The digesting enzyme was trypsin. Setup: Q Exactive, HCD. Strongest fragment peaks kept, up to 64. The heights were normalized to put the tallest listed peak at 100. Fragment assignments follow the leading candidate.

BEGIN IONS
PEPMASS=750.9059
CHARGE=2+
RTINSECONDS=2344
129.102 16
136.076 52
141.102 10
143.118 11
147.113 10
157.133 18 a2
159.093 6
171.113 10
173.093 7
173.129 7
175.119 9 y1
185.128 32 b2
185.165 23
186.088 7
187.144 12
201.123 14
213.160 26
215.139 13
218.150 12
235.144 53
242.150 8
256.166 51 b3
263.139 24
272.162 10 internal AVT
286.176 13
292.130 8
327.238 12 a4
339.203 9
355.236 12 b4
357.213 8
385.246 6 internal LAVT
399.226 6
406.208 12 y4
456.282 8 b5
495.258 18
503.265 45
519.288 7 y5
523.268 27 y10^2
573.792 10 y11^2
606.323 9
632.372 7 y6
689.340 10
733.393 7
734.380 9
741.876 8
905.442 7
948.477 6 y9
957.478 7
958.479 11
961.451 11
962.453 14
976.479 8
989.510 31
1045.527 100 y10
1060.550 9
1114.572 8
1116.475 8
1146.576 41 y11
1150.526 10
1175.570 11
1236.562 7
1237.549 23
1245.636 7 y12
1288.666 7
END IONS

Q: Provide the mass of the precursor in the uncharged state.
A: 1499.797 Da [(m/z − 1.00728) × 2].

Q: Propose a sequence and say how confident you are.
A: ALAVTPSNDIISGSR - high